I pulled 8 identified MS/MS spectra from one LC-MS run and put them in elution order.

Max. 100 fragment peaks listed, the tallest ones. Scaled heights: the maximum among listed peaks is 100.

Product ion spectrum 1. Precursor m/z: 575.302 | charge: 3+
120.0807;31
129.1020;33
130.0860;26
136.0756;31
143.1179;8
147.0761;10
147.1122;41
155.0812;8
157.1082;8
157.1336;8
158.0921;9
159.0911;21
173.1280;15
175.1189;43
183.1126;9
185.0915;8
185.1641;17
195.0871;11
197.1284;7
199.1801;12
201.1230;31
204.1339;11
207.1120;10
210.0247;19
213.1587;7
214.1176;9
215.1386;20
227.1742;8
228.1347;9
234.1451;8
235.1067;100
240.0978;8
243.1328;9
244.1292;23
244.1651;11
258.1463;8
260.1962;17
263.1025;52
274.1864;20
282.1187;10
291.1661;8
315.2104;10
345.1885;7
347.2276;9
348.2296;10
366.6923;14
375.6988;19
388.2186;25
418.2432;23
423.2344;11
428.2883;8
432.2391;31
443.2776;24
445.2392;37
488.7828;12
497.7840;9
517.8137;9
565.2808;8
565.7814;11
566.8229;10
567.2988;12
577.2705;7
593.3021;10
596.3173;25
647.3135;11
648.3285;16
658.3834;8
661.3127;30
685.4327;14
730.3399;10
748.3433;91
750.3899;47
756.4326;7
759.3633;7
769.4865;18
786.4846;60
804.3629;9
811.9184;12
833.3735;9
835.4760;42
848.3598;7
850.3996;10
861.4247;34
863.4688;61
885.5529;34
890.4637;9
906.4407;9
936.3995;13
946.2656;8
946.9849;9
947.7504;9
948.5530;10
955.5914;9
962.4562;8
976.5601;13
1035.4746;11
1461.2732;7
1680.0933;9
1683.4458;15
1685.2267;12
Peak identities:
y1	147.1122
y2	204.1339
y3	291.1661
y4	388.2186
y5	445.2392
y7	661.3127
y8	748.3433
y9	861.4247
y13++	593.3021
y17++	811.9184
b3	345.1885
b6	596.3173
b8	750.3899
b8++	375.6988
b9	863.4688
b9++	432.2391
b10	976.5601
b10++	488.7828
y1-H2O	129.1020
y1-NH3	130.0860
y5-H2O++	214.1176
y8-H2O	730.3399
b8-H2O++	366.6923
b9-H2O++	423.2344
b12-NH3++	567.2988
a9	835.4760
Possible peptides:
- TSRPPGPGLLSSEGPSGK [0.99]
Backbone bonds with an ion: 13 of 17
Protein match: Pecanex-like protein 3 (PCNX3, Q9H6A9)
Measured neutral mass: 1722.884 Da

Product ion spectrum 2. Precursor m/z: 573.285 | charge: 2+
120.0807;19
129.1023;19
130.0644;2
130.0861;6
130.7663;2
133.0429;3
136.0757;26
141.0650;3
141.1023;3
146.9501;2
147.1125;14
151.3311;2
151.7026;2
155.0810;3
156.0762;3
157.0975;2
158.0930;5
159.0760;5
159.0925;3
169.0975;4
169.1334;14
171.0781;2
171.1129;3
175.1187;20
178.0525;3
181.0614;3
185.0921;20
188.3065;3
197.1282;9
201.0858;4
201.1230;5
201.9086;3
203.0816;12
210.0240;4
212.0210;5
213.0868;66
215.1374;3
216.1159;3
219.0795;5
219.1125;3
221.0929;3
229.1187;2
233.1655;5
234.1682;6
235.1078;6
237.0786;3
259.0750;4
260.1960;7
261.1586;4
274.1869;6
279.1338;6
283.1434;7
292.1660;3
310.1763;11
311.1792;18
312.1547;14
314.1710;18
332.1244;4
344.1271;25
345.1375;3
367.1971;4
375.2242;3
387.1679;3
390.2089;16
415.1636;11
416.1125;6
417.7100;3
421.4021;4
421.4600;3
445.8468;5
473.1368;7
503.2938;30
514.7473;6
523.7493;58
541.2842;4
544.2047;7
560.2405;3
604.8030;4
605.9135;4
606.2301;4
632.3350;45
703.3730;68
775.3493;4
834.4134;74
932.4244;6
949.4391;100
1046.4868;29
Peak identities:
y1	175.1187
y3	390.2089
y4	503.2938
y5	632.3350
y6	703.3730
y7	834.4134
y7++	417.7100
y8	949.4391
y9	1046.4868
y9++	523.7493
b2	197.1282
b3	312.1547
y1-NH3	158.0930
y9-H2O++	514.7473
a2	169.1334
internal PD-CO	185.0921
internal AE	201.0858
internal PD	213.0868
internal AEI	314.1710
internal MAE	332.1244
internal PDM	344.1271
internal PDMA	415.1636
internal PDMAE	544.2047
Possible peptides:
- VPDMAEIQSR [0.99]
Backbone bonds with an ion: 8 of 9
Protein match: Patatin-like phospholipase domain-containing protein 6 (PNPLA6, Q8IY17)
Measured neutral mass: 1144.555 Da

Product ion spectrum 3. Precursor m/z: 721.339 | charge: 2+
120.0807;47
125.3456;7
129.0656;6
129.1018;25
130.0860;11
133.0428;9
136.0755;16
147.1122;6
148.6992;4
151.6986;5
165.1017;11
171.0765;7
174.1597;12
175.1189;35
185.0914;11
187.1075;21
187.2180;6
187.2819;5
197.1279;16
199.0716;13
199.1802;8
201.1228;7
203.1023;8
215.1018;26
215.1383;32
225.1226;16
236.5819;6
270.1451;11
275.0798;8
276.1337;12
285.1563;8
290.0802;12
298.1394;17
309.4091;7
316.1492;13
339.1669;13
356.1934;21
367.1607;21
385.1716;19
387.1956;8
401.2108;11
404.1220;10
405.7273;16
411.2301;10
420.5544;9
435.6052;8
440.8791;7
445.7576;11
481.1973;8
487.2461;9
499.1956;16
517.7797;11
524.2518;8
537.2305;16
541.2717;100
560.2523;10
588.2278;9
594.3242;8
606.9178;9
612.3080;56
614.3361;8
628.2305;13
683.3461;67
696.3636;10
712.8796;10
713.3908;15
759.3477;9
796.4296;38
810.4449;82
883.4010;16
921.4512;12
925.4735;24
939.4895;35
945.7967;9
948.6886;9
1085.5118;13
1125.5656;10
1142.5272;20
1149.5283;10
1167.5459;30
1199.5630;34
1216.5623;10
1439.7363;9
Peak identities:
y1	175.1189
y3	387.1956
y5	541.2717
y6	612.3080
y7	683.3461
y8	796.4296
y9	925.4735
y10	1085.5118
y11	1142.5272
y5-NH3	524.2518
b2-H2O	225.1226
b4-H2O	339.1669
b5-H2O	499.1956
b6-H2O	628.2305
b9-H2O	883.4010
a2	215.1383
internal GGC(cam)	275.0798
internal PGPD	367.1607
internal GGC(cam)E	404.1220
imm C(cam)	133.0428
Possible peptides:
- ELGGC(cam)ELAAPGPDR [0.99]
Backbone bonds with an ion: 9 of 13
Protein match: Immunoglobulin superfamily DCC subclass member 4 (IGDCC4, Q8TDY8)
Measured neutral mass: 1440.663 Da

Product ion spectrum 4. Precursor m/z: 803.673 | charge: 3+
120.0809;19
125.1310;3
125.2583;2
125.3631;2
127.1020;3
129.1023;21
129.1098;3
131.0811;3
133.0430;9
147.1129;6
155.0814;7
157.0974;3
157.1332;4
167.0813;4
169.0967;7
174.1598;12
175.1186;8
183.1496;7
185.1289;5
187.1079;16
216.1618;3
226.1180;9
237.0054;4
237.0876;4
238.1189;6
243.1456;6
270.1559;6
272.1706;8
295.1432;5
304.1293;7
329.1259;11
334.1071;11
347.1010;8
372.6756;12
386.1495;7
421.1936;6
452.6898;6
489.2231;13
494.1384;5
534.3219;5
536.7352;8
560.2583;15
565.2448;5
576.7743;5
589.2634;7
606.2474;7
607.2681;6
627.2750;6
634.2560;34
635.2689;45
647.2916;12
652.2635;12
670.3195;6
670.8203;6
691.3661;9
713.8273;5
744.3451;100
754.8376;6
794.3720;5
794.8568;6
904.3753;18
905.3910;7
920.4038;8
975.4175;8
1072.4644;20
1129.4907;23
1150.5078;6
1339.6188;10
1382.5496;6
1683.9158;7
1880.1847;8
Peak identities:
y1	175.1186
y2	272.1706
y4	489.2231
y5	560.2583
y6	647.2916
y7	744.3451
y7++	372.6756
y8	904.3753
y8++	452.6898
y9	975.4175
y10	1072.4644
y10++	536.7352
y11	1129.4907
y11++	565.2448
y13	1339.6188
y13++	670.3195
y14++	713.8273
b3-H2O	304.1293
internal GP	155.0814
internal PA	169.0967
internal GPA	226.1180
internal PAC(cam)	329.1259
internal GEM(ox)	334.1071
internal C(cam)GE	347.1010
internal GPAC(cam)	386.1495
internal C(cam)GEM(ox)	494.1384
imm F	120.0809
imm C(cam)	133.0430
y13++ isotope	670.8203
Possible peptides:
- SSFC(cam)GEM(ox)PASPLGPAC(cam)PSAGC(cam)PR [0.99]
Backbone bonds with an ion: 12 of 22
Protein match: Solute carrier family 15 member 3 (SLC15A3, Q8IY34)
Measured neutral mass: 2407.997 Da

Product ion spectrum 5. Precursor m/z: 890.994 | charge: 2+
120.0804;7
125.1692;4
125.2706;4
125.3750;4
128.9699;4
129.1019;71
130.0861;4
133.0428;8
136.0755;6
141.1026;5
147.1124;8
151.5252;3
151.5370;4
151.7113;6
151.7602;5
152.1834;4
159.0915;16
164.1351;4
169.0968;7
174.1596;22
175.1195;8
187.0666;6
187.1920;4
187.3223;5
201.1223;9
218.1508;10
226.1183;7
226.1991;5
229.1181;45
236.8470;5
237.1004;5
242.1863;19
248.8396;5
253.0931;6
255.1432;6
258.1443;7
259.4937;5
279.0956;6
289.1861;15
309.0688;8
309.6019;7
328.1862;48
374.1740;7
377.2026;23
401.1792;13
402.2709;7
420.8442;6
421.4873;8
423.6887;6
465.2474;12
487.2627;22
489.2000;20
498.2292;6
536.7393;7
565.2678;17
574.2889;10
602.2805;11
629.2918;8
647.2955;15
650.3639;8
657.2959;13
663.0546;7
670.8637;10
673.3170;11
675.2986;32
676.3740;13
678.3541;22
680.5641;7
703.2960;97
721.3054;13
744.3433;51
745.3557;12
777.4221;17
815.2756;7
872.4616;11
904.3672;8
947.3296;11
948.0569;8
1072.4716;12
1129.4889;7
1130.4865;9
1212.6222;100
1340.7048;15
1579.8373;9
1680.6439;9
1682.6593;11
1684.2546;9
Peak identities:
y1	175.1195
y4	487.2627
y5	602.2805
y11	1212.6222
y12	1340.7048
y12++	670.8637
b2	229.1181
b3	328.1862
a2	201.1223
Possible peptides:
- VEVIKPLVAETDTPNR [0.90]
Backbone bonds with an ion: 7 of 15
Protein match: 3-hydroxy-3-methylglutaryl-coenzyme A reductase (HMGCR, P04035)
Measured neutral mass: 1779.973 Da

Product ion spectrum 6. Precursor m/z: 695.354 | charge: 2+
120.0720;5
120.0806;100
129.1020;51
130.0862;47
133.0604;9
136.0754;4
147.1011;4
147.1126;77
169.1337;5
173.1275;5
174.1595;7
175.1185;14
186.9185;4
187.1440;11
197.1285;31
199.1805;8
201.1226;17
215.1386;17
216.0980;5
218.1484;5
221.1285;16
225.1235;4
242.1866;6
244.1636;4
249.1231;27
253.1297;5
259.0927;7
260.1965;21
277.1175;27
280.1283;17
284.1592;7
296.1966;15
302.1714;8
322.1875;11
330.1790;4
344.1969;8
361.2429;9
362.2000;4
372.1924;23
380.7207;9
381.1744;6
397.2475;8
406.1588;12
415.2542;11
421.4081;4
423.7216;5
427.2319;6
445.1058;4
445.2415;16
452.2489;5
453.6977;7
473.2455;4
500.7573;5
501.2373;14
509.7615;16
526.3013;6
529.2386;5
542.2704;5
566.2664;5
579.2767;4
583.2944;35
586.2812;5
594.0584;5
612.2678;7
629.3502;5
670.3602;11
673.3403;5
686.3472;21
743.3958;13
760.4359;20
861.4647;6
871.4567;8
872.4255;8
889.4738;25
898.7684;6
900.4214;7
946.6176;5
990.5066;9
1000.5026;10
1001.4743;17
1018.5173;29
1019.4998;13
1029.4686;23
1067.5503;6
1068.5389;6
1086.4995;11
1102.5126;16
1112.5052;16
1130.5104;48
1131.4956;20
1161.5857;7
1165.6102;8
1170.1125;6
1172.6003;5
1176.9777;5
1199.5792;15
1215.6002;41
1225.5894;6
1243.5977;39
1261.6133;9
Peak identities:
y1	147.1126
y2	260.1965
y3	361.2429
y6	760.4359
y6++	380.7207
y7	889.4738
y7++	445.2415
y8	1018.5173
y8++	509.7615
y9++	583.2944
b2	225.1235
b3	372.1924
b4	501.2373
b7	900.4214
b8	1029.4686
b9	1130.5104
b10	1243.5977
y1-H2O	129.1020
y1-NH3	130.0862
y2-H2O	242.1866
y7-H2O	871.4567
y8-H2O	1000.5026
y8-H2O++	500.7573
b5-H2O	612.2678
b9-H2O	1112.5052
b10-H2O	1225.5894
a2	197.1285
a3	344.1969
a7	872.4255
a8	1001.4743
a9	1102.5126
a10	1215.6002
prec-H2O++	686.3472
internal TL-CO	187.1440
internal TL	215.1386
internal FE-CO	249.1231
internal EE	259.0927
internal FE	277.1175
internal FEE	406.1588
internal EENR	529.2386
imm F	120.0806
Possible peptides:
- (pyro)-QIFEENRETLK [0.99]
Backbone bonds with an ion: 8 of 10
Protein match: Transmembrane protein 208 (TMEM208, Q9BTX3)
Measured neutral mass: 1388.693 Da

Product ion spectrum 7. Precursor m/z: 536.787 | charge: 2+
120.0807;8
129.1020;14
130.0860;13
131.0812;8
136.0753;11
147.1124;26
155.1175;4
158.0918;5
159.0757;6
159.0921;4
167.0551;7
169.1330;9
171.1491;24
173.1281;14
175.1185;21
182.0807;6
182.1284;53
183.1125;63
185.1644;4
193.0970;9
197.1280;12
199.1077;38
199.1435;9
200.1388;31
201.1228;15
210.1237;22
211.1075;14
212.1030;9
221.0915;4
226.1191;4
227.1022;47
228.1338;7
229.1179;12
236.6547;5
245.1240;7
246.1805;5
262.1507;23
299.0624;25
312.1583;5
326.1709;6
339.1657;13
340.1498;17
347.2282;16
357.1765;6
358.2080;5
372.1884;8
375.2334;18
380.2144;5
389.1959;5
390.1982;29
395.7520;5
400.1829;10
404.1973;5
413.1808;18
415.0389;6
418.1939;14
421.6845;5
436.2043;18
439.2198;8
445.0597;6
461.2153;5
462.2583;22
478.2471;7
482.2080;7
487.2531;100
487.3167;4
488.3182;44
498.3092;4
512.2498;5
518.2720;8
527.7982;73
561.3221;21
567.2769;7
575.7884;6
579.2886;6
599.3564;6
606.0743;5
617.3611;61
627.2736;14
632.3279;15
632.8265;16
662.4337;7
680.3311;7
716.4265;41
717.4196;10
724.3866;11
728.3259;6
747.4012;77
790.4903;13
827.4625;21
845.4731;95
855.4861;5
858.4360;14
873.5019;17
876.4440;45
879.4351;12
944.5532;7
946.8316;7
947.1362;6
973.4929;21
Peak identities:
y1	147.1124
y2	246.1805
y3	347.2282
y4	462.2583
y5	561.3221
y6	747.4012
y7	876.4440
y8	973.4929
y8++	487.2531
b2	197.1280
b3	326.1709
b4	512.2498
y1-H2O	129.1020
y1-NH3	130.0860
y7-H2O	858.4360
y8-H2O++	478.2471
a2	169.1330
internal PEW	413.1808
internal PEWVD	627.2736
internal PEWVDT	728.3259
imm W	159.0921
Possible peptides:
- VPEWVDTVK [0.99]
Backbone bonds with an ion: 8 of 8
Protein match: Small ribosomal subunit protein eS19 (RPS19, P39019)
Measured neutral mass: 1071.559 Da
Probably mixed in: QVEVELLSR [z=2] - y1 175.1185, b2 228.1338, y2 262.1507, b3 357.1765, y3 375.2334, y4 488.3182, y5 617.3611, y6 716.4265, y7 845.4731

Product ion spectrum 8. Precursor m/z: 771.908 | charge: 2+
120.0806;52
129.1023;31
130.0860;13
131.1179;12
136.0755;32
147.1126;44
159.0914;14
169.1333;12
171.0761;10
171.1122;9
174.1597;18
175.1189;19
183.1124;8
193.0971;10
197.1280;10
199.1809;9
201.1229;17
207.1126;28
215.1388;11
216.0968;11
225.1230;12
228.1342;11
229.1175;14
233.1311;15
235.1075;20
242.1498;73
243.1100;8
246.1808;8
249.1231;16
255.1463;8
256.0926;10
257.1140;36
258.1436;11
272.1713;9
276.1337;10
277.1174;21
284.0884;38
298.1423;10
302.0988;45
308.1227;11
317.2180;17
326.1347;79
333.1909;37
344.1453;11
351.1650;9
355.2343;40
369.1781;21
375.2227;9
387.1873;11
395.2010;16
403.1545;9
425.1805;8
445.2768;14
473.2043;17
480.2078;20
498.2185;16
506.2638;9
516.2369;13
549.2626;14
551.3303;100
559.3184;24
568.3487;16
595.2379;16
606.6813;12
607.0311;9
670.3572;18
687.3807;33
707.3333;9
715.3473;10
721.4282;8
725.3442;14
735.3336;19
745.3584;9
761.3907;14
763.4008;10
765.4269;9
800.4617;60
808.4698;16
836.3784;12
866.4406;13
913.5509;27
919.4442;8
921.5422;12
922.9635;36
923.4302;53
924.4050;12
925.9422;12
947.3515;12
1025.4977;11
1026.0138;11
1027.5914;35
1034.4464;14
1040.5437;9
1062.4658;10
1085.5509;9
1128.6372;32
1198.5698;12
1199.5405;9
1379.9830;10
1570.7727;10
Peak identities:
y1	147.1126
y2	246.1808
y3	317.2180
y4	445.2768
y5	559.3184
y6	687.3807
y7	800.4617
y8	913.5509
y9	1027.5914
y10	1128.6372
b3	302.0988
y1-H2O	129.1023
y1-NH3	130.0860
y6-NH3	670.3572
b3-H2O	284.0884
b5-H2O	498.2185
b7-H2O	725.3442
prec-NH3++	763.4008
internal LLQ	355.2343
internal GDLT	387.1873
Possible peptides:
- EGDLTNLLQNQAVK [0.99]
Backbone bonds with an ion: 11 of 13
Protein match: Fanconi anemia group I protein (FANCI, Q9NVI1)
Measured neutral mass: 1541.801 Da

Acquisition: The sample was taken from Homo sapiens. Conditions of this sample: strain: HEK 293 Jump In T-REx; material: cells; genotype: overexpression of strep-HA-tagged SLC15A3; treatment: doxycycline induction; dose: 1 µg/mL doxycycline; time: 24 h induction; medium: high-glucose DMEM with 10% FBS; extract: StrepTactin affinity purification. The proteins had been digested by trypsin. Mass spectrometer: Q Exactive. Fragmentation method: HCD.